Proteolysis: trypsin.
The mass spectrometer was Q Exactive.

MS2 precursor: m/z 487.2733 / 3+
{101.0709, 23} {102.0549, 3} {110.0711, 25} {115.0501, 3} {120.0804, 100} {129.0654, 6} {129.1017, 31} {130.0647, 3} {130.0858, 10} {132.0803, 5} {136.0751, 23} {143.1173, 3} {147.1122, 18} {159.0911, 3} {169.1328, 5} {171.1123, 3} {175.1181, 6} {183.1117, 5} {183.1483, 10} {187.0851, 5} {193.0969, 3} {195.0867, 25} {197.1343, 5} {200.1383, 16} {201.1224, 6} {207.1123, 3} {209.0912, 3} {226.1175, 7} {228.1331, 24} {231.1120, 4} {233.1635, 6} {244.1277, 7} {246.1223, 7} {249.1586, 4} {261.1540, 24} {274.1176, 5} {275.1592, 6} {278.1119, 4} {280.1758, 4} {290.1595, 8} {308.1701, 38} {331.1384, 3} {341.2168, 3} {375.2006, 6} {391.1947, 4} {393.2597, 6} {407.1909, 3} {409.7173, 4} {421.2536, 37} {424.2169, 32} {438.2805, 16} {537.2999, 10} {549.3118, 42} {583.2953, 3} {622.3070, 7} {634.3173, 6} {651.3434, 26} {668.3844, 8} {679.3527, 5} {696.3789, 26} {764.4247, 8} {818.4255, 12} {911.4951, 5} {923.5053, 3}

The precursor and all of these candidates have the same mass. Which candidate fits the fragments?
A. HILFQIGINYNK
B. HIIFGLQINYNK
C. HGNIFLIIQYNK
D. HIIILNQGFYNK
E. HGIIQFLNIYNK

E, sequence HGIIQFLNIYNK. b and y ions matched in the spectrum: 4 for A, 4 for B, 4 for C, 3 for D and 14 for E.

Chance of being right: 0.99
Peak labels:
120.08 → immonium F
549.31 → b5
308.17 → b3
421.25 → b4
424.22 → y3
129.10 → y1-H2O
651.34 → y5
696.38 → b6
195.09 → b2
110.07 → immonium H
228.13 → internal LN
261.15 → y2
101.07 → immonium Q
136.08 → immonium Y
147.11 → y1
200.14 → internal LN-CO
130.09 → y1-NH3
537.30 → y4
290.16 → b3-H2O
668.38 → a6
764.42 → y6
244.13 → y2-NH3
375.20 → internal FLN
634.32 → y5-NH3
393.26 → a4
275.16 → b5 2+
679.35 → b6-NH3
911.50 → y7
391.19 → internal NIY
278.11 → internal YN
280.18 → a3
407.19 → y3-NH3
171.11 → internal GI
341.22 → internal LNI
143.12 → internal GI-CO
923.51 → b8